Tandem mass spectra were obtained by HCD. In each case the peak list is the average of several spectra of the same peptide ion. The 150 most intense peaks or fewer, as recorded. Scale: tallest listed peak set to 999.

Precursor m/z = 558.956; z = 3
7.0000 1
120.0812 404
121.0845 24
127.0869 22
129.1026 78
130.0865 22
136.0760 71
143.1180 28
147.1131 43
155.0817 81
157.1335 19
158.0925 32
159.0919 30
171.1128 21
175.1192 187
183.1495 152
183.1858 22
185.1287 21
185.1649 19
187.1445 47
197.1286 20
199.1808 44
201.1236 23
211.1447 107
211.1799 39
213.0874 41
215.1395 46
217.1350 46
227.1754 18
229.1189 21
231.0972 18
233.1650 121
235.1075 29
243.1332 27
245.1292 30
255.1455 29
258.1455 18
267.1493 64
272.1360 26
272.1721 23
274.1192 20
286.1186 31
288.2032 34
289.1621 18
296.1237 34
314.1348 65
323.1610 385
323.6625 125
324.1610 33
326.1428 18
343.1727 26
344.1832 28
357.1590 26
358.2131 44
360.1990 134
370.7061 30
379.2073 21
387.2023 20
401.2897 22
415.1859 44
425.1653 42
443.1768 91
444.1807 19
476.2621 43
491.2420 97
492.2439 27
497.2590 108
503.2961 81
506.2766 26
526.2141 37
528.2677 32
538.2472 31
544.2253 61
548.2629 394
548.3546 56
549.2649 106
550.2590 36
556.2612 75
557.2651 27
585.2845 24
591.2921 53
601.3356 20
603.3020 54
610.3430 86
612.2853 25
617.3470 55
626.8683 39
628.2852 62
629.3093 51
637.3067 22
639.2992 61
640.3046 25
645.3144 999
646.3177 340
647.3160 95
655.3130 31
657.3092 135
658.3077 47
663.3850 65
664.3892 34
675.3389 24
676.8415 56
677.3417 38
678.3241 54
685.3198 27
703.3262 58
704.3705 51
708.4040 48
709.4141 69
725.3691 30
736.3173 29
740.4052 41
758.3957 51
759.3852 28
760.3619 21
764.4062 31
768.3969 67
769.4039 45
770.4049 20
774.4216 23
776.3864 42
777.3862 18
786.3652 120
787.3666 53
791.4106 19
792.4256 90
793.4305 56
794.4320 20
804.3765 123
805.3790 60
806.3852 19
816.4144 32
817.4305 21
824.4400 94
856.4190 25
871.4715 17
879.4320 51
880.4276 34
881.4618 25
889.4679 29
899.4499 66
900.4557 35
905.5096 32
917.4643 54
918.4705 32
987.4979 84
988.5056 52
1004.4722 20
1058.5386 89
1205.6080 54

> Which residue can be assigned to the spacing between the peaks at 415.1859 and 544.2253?
The peaks are 129.0394 apart, matching glutamate (E) with residue mass 129.0426.

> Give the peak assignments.
m/z 645.31: y6
m/z 120.08: imm F
m/z 548.26: y5
m/z 323.16: y6^2
m/z 646.32: y6 isotope
m/z 175.12: y1
m/z 183.15: int LP-CO
m/z 657.31: b6
m/z 360.20: y3
m/z 323.66: y6^2 isotope
m/z 804.38: b7
m/z 786.37: b7-H2O
m/z 211.14: int LP
m/z 549.26: y5 isotope
m/z 491.24: y4
m/z 647.32: y6 2nd isotope
m/z 443.18: int PDTE
m/z 155.08: int PG
m/z 556.26: int PDTEL
m/z 899.45: b8-H2O
m/z 314.13: b3
m/z 628.29: y6-NH3
m/z 544.23: b5
m/z 639.30: b6-H2O
m/z 805.38: b7 isotope
m/z 703.33: int PDTELF
m/z 917.46: b8
m/z 787.37: b7-H2O isotope
m/z 758.40: y7
m/z 629.31: a6
m/z 658.31: b6 isotope
m/z 215.14: int EL-CO
m/z 415.19: b4
m/z 199.18: int LL-CO
m/z 776.39: a7
m/z 213.09: int PD
m/z 526.21: b5-H2O
m/z 550.26: y5 2nd isotope
m/z 900.46: b8-H2O isotope
m/z 296.12: b3-H2O
m/z 324.16: y6^2 2nd isotope
m/z 918.47: b8 isotope
m/z 158.09: y1-NH3
m/z 286.12: int PGM
m/z 889.47: a8
m/z 344.18: int TEL
m/z 243.13: int EL
m/z 557.27: int PDTEL isotope
m/z 492.24: y4 isotope
m/z 343.17: y3-NH3
m/z 272.14: y2-NH3
m/z 357.16: int PGMA
m/z 640.30: b6-H2O isotope
m/z 121.08: imm F isotope
m/z 127.09: int PG-CO
m/z 171.11: a2
m/z 444.18: int PDTE isotope
m/z 806.39: b7 2nd isotope
m/z 227.18: int LL
m/z 289.16: y2
m/z 777.39: a7 isotope
m/z 231.10: int TE

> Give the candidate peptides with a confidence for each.
TPDTELFLLPGMANR (0.99)

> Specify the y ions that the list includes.
y1, y2, y3, y4, y5, y6 and y7.

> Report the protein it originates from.
Uncharacterized protein YjgR (yjgR, P39342), residues 10 to 24.